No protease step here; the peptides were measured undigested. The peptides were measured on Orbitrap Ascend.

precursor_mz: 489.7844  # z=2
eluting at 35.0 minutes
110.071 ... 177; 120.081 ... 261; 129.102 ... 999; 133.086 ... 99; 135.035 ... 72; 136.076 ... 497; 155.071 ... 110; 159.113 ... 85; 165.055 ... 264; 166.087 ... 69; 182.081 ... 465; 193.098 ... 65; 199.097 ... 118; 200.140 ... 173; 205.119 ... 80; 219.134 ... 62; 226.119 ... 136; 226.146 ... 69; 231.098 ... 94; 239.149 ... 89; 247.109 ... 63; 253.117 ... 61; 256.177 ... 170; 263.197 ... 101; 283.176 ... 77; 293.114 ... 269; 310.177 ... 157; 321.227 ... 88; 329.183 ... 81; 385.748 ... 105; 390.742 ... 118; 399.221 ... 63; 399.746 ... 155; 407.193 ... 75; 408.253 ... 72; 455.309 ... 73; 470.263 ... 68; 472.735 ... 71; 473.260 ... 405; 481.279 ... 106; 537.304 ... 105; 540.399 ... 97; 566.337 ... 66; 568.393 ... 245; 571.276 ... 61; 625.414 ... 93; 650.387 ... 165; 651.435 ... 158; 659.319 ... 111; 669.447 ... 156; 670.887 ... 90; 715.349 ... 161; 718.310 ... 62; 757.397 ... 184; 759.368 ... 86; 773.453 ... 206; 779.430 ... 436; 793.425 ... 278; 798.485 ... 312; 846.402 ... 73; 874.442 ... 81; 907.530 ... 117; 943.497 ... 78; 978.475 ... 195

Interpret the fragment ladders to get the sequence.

Precursor (2+) at m/z 489.7844: neutral mass 977.554 Da.

y fragments, read from the C-terminus, starting with one water and one proton (19.018):
y1 182.081: +163.063 = Y
y2 310.177: +128.096 = K
y(n) 537.304: +227.127 = a gap (could be A + R, or L/I + N, or Q + V, in either order)
y(n) 650.387: +113.083 = L/I
y(n) 779.430: +129.043 = E
y(n) 907.530: +128.100 = K
Gap from the last y ion to MH+: 71.03 = A

b ladder (N-terminus first), start = proton (1.007):
b2 200.140: +199.133 = a gap (could be A + K, in either order)
b3 329.183: +129.043 = E

Together the steps give AKEL<227.127>KY, with each open stretch written as its mass. Leu and Ile weigh the same, so both are written L.

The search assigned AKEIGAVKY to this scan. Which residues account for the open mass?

GAV accounts for the 227.127 gap (calc. 227.127).
Its calculated mass is 977.555 Da, and the precursor gives 977.554.

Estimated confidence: high, 99%
Interpreted peaks: 136.076 is Imm-Y | 182.081 is y(1) | 779.430 is y(7) | 200.140 is b(2) | 650.387 is y(6) | 310.177 is y(2) | 907.530 is y(8) | 537.304 is y(5) | 329.183 is b(3)